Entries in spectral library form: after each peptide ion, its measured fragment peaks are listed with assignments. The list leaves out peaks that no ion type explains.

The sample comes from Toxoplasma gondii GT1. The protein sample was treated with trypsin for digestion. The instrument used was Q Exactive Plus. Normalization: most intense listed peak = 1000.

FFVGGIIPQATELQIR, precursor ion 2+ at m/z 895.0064
175.119  27 "y_1", 214.117  17 "internal VGG", 226.118  15 "internal PQ", 228.134  57 "internal GGI", 267.148  175 "a_2",
288.200  15 "y_2", 295.142  157 "b_2", 327.201  59 "internal VGGI", 341.218  23 "internal GGII", 480.256  19 "a_5",
508.255  33 "b_5", 528.298  60 "y_9++", 529.344  27 "y_4", 576.319  69 "y_10-NH3++", 584.846  18 "y_10++",
593.343  112 "a_6", 603.334  20 "b_6-H2O", 621.339  91 "b_6", 1055.580  1000 "y_9", 1168.660  200 "y_10",
1281.764  24 "y_11", 1338.763  29 "y_12", 1395.798  146 "y_13", 1494.852  29 "y_14"
Probability: 0.99

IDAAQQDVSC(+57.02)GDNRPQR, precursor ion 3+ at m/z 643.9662
201.122  256 "a_2", 226.118  137 "internal PQ", 229.118  828 "b_2", 271.139  108 "internal AAQ", 300.154  533 "b_3",
303.176  166 "y_2", 335.690  571 "y_5++", 400.233  109 "y_3", 545.247  463 "y_9++", 594.782  567 "y_10++",
652.295  643 "y_11++", 670.369  138 "y_5", 707.812  393 "y_12-NH3++", 716.319  743 "y_12++", 771.843  670 "y_13-NH3++",
780.349  236 "y_13++", 815.874  597 "y_14++", 851.386  941 "y_15++", 908.895  1000 "y_16++"
Probability: 0.99

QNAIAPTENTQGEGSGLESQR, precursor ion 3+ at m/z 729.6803
175.118  265 "y_1", 186.087  79 "internal NA", 187.071  72 "internal GE", 216.098  65 "internal NT", 226.082  269 "b_2-NH3",
243.109  136 "b_2", 296.135  111 "b_3-H2O", 297.119  171 "b_3-NH3", 299.170  106 "internal NAI", 314.146  386 "b_3",
336.180  64 "y_6-H2O++", 390.210  308 "y_3", 409.224  78 "b_4-H2O", 410.205  295 "b_4-NH3", 427.231  284 "b_4",
442.193  73 "internal PTEN", 480.254  254 "b_5-H2O", 481.246  124 "b_5-NH3", 498.267  168 "b_5", 519.255  306 "y_4",
543.242  95 "internal PTENT", 565.266  93 "y_11-H2O++", 632.341  88 "y_5", 689.361  596 "y_6", 776.388  120 "y_7",
833.408  834 "y_8", 836.884  86 "y_16-NH3++", 845.390  94 "y_16++", 962.445  95 "y_9", 1001.465  94 "y_10-H2O",
1019.473  1000 "y_10", 1130.510  135 "y_11-NH3", 1147.527  158 "y_11", 1248.596  118 "y_12"
Probability: 0.99